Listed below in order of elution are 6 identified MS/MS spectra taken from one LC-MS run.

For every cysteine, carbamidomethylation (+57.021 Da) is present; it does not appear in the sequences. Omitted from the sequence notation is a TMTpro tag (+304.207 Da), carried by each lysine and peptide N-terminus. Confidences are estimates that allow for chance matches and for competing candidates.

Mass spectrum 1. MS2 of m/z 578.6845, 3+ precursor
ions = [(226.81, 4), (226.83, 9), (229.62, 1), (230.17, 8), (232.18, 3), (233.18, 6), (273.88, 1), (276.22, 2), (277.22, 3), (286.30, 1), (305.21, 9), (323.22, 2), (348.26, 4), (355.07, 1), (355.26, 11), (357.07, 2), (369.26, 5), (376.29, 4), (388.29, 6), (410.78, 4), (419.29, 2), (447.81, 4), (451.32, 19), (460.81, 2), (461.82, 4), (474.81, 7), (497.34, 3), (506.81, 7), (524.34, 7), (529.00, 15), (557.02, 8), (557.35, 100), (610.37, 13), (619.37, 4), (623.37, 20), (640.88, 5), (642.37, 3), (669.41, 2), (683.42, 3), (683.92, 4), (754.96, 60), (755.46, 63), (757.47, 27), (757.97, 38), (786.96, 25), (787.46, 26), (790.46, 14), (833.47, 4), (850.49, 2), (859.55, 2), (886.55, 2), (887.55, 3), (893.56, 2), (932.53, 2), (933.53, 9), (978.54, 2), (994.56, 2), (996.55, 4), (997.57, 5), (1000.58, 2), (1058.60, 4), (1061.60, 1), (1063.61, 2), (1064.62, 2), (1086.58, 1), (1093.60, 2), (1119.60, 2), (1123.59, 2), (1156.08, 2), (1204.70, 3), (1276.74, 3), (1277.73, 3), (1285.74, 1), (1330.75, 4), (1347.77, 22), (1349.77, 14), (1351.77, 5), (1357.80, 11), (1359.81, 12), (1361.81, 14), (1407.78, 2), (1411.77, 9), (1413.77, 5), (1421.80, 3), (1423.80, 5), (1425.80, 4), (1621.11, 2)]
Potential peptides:
1) KM(ox)QVGDK (0.90)
Error: -0.6 ppm | Bonds covered: 5 of 6 | Residues the ladder does not order: G5-D6
Fragment annotation: y1 = 451.32; y3 = 623.37; y5 = 850.49; b1²⁺ = 369.26; b3²⁺ = 506.81; b6²⁺ = 642.37; y5-NH3 = 833.47; y6-CH4SO = 933.53; p-CH4SO³⁺ = 557.35; cleaved tag = 305.21

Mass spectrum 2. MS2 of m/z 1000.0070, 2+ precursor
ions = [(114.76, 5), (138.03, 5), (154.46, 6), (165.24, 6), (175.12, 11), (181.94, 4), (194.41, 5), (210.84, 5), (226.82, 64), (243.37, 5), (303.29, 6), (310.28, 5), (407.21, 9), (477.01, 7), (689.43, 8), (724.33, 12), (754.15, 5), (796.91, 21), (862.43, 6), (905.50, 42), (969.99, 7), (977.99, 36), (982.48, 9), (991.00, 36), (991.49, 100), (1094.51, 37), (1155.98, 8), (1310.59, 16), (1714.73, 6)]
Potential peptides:
1) IRDTDVAAETSEMTR (0.90)
Error: -0.9 ppm | Bonds covered: 6 of 14 | Residues the ladder does not order: I1-D3, T4-D5, V6-E9, T10-E12
Fragment annotation: y1 = 175.12; y3 = 407.21; y6 = 724.33; y10 = 1094.51; y12 = 1310.59; b3 = 689.43; b5 = 905.50; b12²⁺ = 796.91; b13²⁺ = 862.43; p-H2O²⁺ = 991.00; p-NH3²⁺ = 991.49

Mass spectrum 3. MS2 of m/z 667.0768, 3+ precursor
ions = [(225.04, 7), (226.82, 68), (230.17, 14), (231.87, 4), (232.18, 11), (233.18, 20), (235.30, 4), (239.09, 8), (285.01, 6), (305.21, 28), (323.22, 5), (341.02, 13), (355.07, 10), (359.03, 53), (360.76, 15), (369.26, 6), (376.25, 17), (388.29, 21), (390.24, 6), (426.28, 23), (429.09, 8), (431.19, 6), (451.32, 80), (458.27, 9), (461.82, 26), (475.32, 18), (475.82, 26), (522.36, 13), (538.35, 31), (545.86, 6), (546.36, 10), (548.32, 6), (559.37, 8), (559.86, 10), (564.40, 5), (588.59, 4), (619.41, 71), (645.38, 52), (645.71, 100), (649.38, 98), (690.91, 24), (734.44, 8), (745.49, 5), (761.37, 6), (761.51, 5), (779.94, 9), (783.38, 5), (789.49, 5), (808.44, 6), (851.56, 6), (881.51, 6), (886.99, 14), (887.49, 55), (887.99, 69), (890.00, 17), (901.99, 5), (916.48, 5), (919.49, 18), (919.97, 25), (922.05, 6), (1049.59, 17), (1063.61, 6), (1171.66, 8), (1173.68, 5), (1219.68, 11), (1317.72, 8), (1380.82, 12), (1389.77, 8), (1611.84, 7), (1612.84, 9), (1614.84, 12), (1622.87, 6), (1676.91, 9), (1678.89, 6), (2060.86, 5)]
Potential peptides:
1) KNVPAFDPAK (0.99)
Error: +0.1 ppm | Bonds covered: 8 of 9 | Residues the ladder does not order: P4-A5
Fragment annotation: y1 = 451.32; y2 = 522.36; y3 = 619.41; y4 = 734.44; y5 = 881.51; y7 = 1049.59; b1²⁺ = 369.26; b2 = 851.56; b2²⁺ = 426.28; b3²⁺ = 475.82; b5²⁺ = 559.86; b7 = 1380.82; b7²⁺ = 690.91; PAFD internal = 431.19; cleaved tag = 305.21

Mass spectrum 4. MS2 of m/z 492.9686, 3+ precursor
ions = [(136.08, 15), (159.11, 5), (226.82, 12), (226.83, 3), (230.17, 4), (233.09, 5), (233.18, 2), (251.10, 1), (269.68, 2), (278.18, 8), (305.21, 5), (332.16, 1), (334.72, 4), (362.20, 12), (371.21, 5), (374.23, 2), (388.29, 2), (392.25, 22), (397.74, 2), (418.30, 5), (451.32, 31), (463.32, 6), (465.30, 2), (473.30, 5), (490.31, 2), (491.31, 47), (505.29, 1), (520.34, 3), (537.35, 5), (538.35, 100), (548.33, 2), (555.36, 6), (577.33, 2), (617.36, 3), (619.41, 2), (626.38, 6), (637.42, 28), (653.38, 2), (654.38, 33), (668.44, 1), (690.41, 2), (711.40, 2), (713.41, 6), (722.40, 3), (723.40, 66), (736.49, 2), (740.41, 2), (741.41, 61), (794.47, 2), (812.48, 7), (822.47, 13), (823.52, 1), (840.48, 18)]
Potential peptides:
1) SVYSVVSK (0.99)
Error: -0.3 ppm | Bonds covered: 7 of 7 | Residues the ladder does not order: none
Fragment annotation: y1 = 451.32; y2 = 538.35; y2²⁺ = 269.68; y3 = 637.42; y4 = 736.49; y5 = 823.52; b1 = 392.25; b2 = 491.31; b3 = 654.38; b4 = 741.41; b5 = 840.48; y2-H2O = 520.34; y3-H2O = 619.41; b2-H2O = 473.30; b4-H2O = 723.40; b5-H2O = 822.47; a2 = 463.32; a3 = 626.38; a4 = 713.41; a5 = 812.48; YS-H2O internal = 233.09; YS internal = 251.10; imm. Y = 136.08; cleaved tag = 305.21

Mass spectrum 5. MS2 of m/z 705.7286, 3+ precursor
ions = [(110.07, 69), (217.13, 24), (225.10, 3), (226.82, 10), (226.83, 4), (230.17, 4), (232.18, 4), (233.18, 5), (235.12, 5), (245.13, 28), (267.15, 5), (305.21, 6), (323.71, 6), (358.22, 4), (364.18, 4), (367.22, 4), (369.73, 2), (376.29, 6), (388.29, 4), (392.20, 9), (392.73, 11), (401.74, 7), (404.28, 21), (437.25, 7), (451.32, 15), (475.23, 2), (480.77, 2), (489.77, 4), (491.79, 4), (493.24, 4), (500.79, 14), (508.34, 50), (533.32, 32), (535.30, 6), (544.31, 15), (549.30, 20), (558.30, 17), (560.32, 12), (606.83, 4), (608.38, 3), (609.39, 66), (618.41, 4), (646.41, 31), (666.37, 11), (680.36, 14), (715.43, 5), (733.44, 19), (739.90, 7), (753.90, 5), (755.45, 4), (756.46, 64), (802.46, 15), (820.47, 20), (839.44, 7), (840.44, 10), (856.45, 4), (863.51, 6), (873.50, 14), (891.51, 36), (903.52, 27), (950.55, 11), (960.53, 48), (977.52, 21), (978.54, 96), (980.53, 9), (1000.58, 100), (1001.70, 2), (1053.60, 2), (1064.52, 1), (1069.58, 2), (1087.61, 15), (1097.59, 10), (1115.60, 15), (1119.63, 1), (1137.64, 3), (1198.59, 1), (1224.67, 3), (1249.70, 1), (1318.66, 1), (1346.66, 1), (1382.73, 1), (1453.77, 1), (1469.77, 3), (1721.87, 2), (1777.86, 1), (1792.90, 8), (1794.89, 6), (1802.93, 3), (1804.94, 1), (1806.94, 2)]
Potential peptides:
1) VEISSASHPFFTGK (0.99)
Error: -0.8 ppm | Bonds covered: 13 of 13 | Residues the ladder does not order: none
Fragment annotation: y1 = 451.32; y2 = 508.34; y3 = 609.39; y4 = 756.46; y5 = 903.52; y6 = 1000.58; y6²⁺ = 500.79; y7 = 1137.64; y8 = 1224.67; y10 = 1382.73; y11 = 1469.77; y13²⁺ = 856.45; b1 = 404.28; b2 = 533.32; b3 = 646.41; b4 = 733.44; b5 = 820.47; b6 = 891.51; b7 = 978.54; b8 = 1115.60; b8²⁺ = 558.30; b9²⁺ = 606.83; b10²⁺ = 680.36; b11²⁺ = 753.90; y4-H2O²⁺ = 369.73; y6-H2O²⁺ = 491.79; y7-H2O = 1119.63; y7-H2O²⁺ = 560.32; b4-H2O = 715.43; b5-H2O = 802.46; b6-H2O = 873.50; b7-H2O = 960.53; b8-H2O = 1097.59; b8-H2O²⁺ = 549.30; a1 = 376.29; a3 = 618.41; a6 = 863.51; a7 = 950.55; a8 = 1087.61; PF-CO internal = 217.13; SH internal = 225.10; HP internal = 235.12; PF internal = 245.13; PFF internal = 392.20; PFFT internal = 493.24; imm. H = 110.07; cleaved tag = 305.21

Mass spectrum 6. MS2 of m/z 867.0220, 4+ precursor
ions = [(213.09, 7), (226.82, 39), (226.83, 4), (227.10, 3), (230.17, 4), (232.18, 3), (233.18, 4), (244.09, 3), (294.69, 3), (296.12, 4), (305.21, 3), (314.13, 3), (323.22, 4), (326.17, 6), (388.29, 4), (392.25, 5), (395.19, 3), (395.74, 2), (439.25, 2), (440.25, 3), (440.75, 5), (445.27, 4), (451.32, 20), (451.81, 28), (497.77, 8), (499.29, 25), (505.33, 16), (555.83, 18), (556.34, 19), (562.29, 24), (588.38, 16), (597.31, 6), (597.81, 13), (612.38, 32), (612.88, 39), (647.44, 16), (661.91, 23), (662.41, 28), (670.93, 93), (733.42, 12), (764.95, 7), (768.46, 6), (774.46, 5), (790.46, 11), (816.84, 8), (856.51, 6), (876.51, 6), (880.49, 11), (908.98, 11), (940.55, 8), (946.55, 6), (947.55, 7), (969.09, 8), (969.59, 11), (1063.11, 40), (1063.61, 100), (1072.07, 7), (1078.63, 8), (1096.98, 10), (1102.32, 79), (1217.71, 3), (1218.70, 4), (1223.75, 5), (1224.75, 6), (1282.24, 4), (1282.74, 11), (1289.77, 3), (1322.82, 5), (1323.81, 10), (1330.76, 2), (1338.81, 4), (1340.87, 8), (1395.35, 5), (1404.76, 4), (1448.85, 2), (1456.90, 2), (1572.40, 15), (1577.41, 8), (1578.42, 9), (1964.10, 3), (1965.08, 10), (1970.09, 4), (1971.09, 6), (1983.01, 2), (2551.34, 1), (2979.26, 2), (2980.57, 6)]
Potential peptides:
1) SEGVIVEQIIRPTGLIDPIVEVRPVK (0.90)
Error: -1.1 ppm | Bonds covered: 8 of 25 | Residues the ladder does not order: E2-I5, V6-R11, P12-D17, P18-V20, V22-R23, P24-V25
Fragment annotation: y1 = 451.32; y3 = 647.44; y5²⁺ = 451.81; y9 = 1340.87; y9²⁺ = 670.93; y15²⁺ = 969.09; b1 = 392.25; b5 = 790.46; b11²⁺ = 764.95; b17²⁺ = 1063.11; b20²⁺ = 1217.71; b21²⁺ = 1282.24; y9-NH3²⁺ = 662.41; IDP internal = 326.17; LIDP internal = 439.25; cleaved tag = 305.21; y15²⁺ 13C = 969.59; b17²⁺ 13C = 1063.61; b21²⁺ 13C = 1282.74

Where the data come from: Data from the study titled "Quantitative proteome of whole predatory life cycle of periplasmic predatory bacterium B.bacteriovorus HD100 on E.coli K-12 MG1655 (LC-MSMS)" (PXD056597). The sample is from Bdellovibrio bacteriovorus HD100. The study measures the proteome of the predatory bacterium Bdellovibrio bacteriovorus HD100 across its whole predatory life cycle on Escherichia coli K-12 MG1655 prey, sampling from 15 min to 7 h after mixing, plus attack-phase predator and prey-only controls. Each biological replicate (five in total) was TMTpro 18-plex labelled with a pooled reference, then fractionated at high pH before LC-MS/MS. Experimental condition: strain: HD100 and K-12 MG1655; material: cell pellet; genotype: wild type; medium: Ca/HEPES buffer. Cleavage enzyme: trypsin. The experiment used Orbitrap Fusion Lumos as its mass spectrometer.